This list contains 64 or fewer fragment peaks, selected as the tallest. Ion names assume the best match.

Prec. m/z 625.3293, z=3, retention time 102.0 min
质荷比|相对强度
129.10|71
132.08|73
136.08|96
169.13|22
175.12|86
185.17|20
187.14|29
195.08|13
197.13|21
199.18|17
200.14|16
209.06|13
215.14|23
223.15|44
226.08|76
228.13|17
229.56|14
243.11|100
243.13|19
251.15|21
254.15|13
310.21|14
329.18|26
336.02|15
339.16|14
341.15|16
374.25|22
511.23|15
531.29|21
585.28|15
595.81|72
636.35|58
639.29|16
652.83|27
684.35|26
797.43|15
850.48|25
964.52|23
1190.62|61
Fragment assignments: 175.12 = y1; 374.25 = y3; 636.35 = y5; 850.48 = y7; 964.52 = y8; 1190.62 = y10; 595.81 = y10²⁺; 652.83 = y11²⁺; 243.11 = b2; 226.08 = b2-NH3; 339.16 = b3-NH3; 187.14 = internal LT-CO; 197.13 = internal LT-H2O; 200.14 = internal AK; 215.14 = internal LT; 228.13 = internal IN; 329.18 = internal TIN; 341.15 = internal NPE
Interpretation: NQLTINPENTIFDAKR (confidence 99%)
Precursor error: -1.8 ppm
Explained intensity: 55%
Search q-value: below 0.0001
Measured neutral mass: 1872.966 Da
Order not fixed by the main ion series: N1-Q2, L3-I5, P7-E8, T10-I11, F12-D13, A14-K15

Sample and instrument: organism=Caenorhabditis elegans. The sample: material: whole animals, neuronal proteins labelled by TurboID; genotype: pan-neuronal pkc-1(A160E) gain of function; pan-neuronal TurboID; time: young adult; extract: streptavidin-enriched proteins, total peptides. Protease for the digest: trypsin. Which instrument and fragmentation? Q Exactive HF and HCD.